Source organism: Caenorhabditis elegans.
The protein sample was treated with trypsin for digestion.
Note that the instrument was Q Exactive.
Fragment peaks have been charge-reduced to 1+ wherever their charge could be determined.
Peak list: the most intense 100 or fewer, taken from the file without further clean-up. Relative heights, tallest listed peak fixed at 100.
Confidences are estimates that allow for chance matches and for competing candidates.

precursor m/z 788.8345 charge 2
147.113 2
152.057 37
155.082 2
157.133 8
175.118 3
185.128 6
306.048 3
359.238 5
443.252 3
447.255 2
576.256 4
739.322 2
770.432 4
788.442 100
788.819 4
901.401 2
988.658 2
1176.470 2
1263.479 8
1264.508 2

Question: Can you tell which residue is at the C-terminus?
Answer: Lysine, symbol K.

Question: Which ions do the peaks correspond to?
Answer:
mz,ion
147.11,y1
157.13,a2
185.13,b2
576.26,y5
739.32,y6
1176.47,y9
1263.48,y10

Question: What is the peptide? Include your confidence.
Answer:
1. LAESYC(cam)NYGEQDK | secure

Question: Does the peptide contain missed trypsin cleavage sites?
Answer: No, none.

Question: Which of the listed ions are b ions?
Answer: b2.